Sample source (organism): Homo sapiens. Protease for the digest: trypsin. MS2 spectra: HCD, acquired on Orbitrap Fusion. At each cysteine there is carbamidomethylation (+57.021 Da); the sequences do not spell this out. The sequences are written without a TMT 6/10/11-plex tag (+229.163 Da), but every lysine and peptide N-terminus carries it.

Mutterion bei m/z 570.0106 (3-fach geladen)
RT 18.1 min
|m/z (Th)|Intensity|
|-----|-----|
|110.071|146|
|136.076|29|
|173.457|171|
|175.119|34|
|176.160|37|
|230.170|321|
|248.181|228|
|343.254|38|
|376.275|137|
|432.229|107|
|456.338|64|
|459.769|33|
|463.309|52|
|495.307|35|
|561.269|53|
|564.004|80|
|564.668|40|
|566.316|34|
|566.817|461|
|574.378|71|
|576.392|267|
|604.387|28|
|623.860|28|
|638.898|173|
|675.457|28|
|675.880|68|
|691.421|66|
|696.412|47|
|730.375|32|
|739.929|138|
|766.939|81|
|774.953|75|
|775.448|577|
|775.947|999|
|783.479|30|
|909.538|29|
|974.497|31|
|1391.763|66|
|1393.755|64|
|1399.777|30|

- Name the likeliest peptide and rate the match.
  {"SDEKVDLSK": "99%"}

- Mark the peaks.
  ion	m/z
y(1)	376.275
y(2)	463.309
y(3)	576.392
y(4)	691.421
y(6)++	574.378
y(7)++	638.898
y(8)++	696.412
b(2)	432.229
b(3)	561.269
b(4)++	459.769
b(6)++	566.817
precursor-H2O+++	564.004
whole tag	230.170

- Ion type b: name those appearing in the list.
  b2, b3, b4 and b6.

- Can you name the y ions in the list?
  y1, y2, y3, y4, y6, y7 and y8.

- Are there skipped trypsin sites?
  The enzyme failed to cut after K4, giving a count of 1.